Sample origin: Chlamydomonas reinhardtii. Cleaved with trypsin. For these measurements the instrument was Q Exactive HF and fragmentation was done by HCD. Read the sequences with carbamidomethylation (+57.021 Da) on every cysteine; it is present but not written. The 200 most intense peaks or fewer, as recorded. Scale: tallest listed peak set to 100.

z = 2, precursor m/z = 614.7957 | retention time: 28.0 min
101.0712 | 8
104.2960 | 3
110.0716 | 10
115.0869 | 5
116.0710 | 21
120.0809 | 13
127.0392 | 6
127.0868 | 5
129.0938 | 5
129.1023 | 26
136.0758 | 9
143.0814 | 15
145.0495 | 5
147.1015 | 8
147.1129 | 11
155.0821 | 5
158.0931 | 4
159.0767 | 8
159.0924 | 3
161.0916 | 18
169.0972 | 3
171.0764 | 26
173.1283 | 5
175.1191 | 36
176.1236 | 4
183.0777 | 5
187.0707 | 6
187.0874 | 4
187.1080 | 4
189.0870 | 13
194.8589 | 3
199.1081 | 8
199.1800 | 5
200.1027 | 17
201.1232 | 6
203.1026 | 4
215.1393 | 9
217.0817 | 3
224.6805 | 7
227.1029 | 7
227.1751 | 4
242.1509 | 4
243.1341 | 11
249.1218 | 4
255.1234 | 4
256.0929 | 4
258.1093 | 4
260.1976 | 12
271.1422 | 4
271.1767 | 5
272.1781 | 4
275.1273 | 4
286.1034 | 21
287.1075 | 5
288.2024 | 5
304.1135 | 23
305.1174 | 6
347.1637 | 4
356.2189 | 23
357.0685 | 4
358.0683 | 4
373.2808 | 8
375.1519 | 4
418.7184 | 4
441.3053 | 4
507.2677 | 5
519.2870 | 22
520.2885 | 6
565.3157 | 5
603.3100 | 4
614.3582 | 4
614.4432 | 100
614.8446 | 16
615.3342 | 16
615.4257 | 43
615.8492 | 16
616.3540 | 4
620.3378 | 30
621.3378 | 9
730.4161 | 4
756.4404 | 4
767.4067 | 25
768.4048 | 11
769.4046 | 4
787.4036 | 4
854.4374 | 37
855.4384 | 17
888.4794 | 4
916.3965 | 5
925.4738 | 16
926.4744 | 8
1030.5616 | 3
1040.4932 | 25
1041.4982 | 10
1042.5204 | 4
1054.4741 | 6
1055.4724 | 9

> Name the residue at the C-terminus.
Arginine, written R.

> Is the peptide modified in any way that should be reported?
No reportable modification.

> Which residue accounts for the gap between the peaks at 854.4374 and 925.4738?
With a residue mass of 71.0371, alanine (A) matches the gap of 71.0364.

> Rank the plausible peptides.
STDASFTGSSLR
Match probability: 0.99
Also possible: n/a

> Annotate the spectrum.
175.1191 = y1 +R; 288.2024 = y2 +L; 519.2870 = y5 +GSS; 620.3378 = y6 +T; 767.4067 = y7 +F; 854.4374 = y8 +S; 925.4738 = y9 +A; 1040.4932 = y10 +D; 189.0870 = b2 +ST; 304.1135 = b3 +D; 375.1519 = b4 +A; 1054.4741 = b11; 158.0931 = y1-NH3; 271.1767 = y2-NH3; 603.3100 = y6-NH3; 418.7184 = y8-H2O 2+; 171.0764 = b2-H2O; 286.1034 = b3-H2O; 161.0916 = a2; 159.0767 = internal AS; 173.1283 = internal SL-CO; 187.0707 = internal DA; 201.1232 = internal SL; 217.0817 = internal TD; 249.1218 = internal FT; 120.0809 = imm F; 176.1236 = y1 isotope; 287.1075 = b3-H2O isotope; 305.1174 = b3 isotope; 520.2885 = y5 isotope; 621.3378 = y6 isotope; 768.4048 = y7 isotope; 769.4046 = y7 2nd isotope; 855.4384 = y8 isotope; 926.4744 = y9 isotope; 1041.4982 = y10 isotope

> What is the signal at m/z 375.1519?
The ion b4 gives the peak at m/z 375.1519; it corresponds to the first 4 residues (STDA), charge 1+.

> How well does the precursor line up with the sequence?
Calc. m/z 614.7938, error +3.0 ppm.

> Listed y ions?
y1, y2, y5, y6, y7, y8, y9 and y10.